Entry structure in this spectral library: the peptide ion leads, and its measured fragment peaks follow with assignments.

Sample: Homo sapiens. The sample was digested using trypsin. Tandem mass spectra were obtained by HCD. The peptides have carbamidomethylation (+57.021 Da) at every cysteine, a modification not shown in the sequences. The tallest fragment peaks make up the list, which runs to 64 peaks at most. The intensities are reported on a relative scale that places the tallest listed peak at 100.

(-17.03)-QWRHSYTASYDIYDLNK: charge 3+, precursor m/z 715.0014
136.08 (100) "imm Y"
462.71 (75) "b7-H2O 2+"
690.29 (48) "b11 2+ isotope"
129.10 (47) "y1-H2O"
541.74 (44) "b9-H2O 2+"
689.79 (42) "b11 2+"
407.19 (40)
652.33 (39) "y5"
880.44 (32) "y7"
120.08 (31)
261.15 (30) "y2"
147.11 (29) "y1"
421.19 (26) "b6 2+"
339.66 (25) "b5 2+"
471.71 (24) "b7 2+"
678.31 (23) "b5"
130.09 (23) "y1-NH3"
1130.54 (22) "y9"
507.23 (22) "b8 2+"
648.32 (22)
159.09 (22) "imm W"
765.41 (21) "y6"
374.24 (21) "y3"
1043.50 (21) "y8"
498.23 (21) "b8-H2O 2+"
489.27 (20) "y4"
201.12 (20) "int(DI-CO)"
1189.58 (20)
335.10 (20)
550.75 (19) "b9 2+"
223.11 (19) "int(SY-CO)"
954.55 (19)
706.86 (19)
591.28 (18) "b4"
248.16 (17)
110.07 (15) "imm H"
1056.47 (15)
507.74 (15)
279.10 (15) "int(YD)"
841.34 (15)
282.14 (14)
449.70 (14)
251.10 (13) "int(SY)"
1201.56 (13) "y10"
214.15 (13)
942.42 (13) "b7"
102.06 (13)
844.41 (13)
229.12 (13) "int(DI)"
457.72 (12)
296.14 (12) "b4 2+"
875.44 (12)
806.40 (12)
215.14 (12)
392.18 (12) "int(YDI)"
226.12 (11)
1013.46 (11) "b8"
953.53 (11)
986.46 (11)
1020.50 (11)
1075.50 (11)
412.19 (11) "b6-H2O 2+"
712.41 (10)
197.13 (10)
Reliability: 99%

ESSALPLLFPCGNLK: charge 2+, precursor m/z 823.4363
1158.63 (100) "y10"
688.34 (83) "y6"
835.41 (39) "y7"
357.14 (33) "b4-H2O"
120.08 (26) "imm F"
948.50 (20) "y8"
375.15 (20) "b4"
286.10 (19) "b3-H2O"
211.14 (17) "int(LP)"
339.13 (17)
324.23 (15) "int(LPL)"
136.08 (15)
183.15 (14) "int(LP-CO)"
201.12 (14)
129.10 (13) "y1-H2O"
460.24 (12) "a5"
147.11 (11) "y1"
243.13 (10)
311.14 (10)
175.12 (9)
304.11 (9) "b3"
229.12 (9)
228.10 (9) "int(SSA-H2O)"
443.21 (8)
246.11 (8) "int(SSA)"
185.13 (8) "int(AL)"
268.09 (7)
542.24 (7) "int(PCGNL)"
215.14 (7)
329.15 (7)
431.26 (7) "y4"
470.22 (7) "b5-H2O"
159.08 (7) "int(SA)"
488.24 (7) "b5"
130.09 (7) "y1-NH3"
671.32 (6) "y6-NH3"
157.13 (6) "int(AL-CO)"
217.08 (6) "b2"
1061.57 (6)
173.13 (5)
199.07 (5) "b2-H2O"
425.20 (5)
471.30 (5) "int(PLLF)"
966.45 (5)
1141.61 (5) "y10-NH3"
347.16 (5) "a4"
250.08 (5)
1271.70 (4)
359.19 (4) "int(SSAL)"
242.15 (4)
959.54 (4)
1012.52 (4)
197.13 (4)
272.16 (4)
670.34 (4)
537.31 (4)
240.10 (4)
221.13 (4)
227.10 (4)
143.12 (4)
173.09 (4)
213.09 (4)
159.09 (4)
244.17 (4)
Reliability: 99%